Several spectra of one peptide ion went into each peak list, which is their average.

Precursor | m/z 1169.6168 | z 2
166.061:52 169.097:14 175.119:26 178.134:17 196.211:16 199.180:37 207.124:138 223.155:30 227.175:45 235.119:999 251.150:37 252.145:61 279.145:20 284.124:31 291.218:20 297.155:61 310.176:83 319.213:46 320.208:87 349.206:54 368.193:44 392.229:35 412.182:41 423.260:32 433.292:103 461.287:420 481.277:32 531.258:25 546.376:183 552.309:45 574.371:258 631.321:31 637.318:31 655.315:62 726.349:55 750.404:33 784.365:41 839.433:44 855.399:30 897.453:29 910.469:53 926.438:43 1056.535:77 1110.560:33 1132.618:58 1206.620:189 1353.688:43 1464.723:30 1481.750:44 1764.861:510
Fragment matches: int(PA) = 169.097, a_2 = 199.180, int(PH-28) = 207.124, int(HI-28) = 223.155, b_2 = 227.175, int(PH) = 235.119, int(HI) = 251.150, int(PAD) = 284.124, int(PAQ) = 297.155, y_2 = 310.176, int(PAQA) = 368.193, int(PADQ) = 412.182, y_3 = 423.260, a_4 = 433.292, b_4 = 461.287, int(PAQAL) = 481.277, a_5 = 546.376, int(PAQALA) = 552.309, b_5 = 574.371, int(PHIPAD) = 631.321, y_5 = 655.315, y_6 = 726.349, b_14^2+ = 750.404, y_7 = 839.433, y_8 = 910.469, y_19^2+ = 1056.535, b_10 = 1132.618, y_11 = 1206.620, y_12 = 1353.688, y_13-17 = 1464.723, y_13 = 1481.750, y_16 = 1764.861
Putative IDs:
  LLPHIPADQFPAQALACELYK	99%
PTMs: none
Elemental formula: C109H168N26O29S
Calculated monoisotopic mass: 2337.2191 Da
Share of listed intensity explained: 85%

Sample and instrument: The sample under study is from Escherichia coli. Fragmentation | HCD.